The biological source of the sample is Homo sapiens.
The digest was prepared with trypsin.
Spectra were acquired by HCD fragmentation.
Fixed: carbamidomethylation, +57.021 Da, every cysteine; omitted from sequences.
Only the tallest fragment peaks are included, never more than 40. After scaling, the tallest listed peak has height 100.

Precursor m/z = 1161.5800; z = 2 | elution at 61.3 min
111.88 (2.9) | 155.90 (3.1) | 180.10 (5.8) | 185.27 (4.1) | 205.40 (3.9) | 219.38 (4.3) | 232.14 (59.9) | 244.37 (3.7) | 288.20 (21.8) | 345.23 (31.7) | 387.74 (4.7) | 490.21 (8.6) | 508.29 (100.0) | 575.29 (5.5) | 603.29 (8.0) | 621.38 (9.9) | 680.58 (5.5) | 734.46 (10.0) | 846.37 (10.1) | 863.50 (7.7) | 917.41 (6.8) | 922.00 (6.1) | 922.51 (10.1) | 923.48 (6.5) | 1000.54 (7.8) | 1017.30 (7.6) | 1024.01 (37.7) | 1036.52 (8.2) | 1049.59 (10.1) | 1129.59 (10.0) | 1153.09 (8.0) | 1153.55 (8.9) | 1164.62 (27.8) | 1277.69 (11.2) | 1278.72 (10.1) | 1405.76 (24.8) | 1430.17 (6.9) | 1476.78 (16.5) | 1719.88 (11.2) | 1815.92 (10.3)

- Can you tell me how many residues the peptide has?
  Residues: 19.

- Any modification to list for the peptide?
  The answer is yes: oxidation on M2.

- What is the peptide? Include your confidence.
  LM(ox)DNIDQAQLDWELIYIGR [0.99]

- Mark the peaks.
  - 232.14: y2
- 345.23: y3
- 490.21: b4
- 508.29: y4
- 575.29: a5
- 603.29: b5
- 621.38: y5
- 734.46: y6
- 846.37: b7
- 863.50: y7
- 917.41: b8
- 1049.59: y8
- 1129.59: precursor-CH4SO++
- 1153.09: precursor-NH3++
- 1164.62: y9
- 1277.69: y10
- 1405.76: y11
- 1476.78: y12
- 1719.88: y14
- 1815.92: y15-NH3

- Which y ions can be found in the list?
  y2, y3, y4, y5, y6, y7, y8, y9, y10, y11, y12 and y14.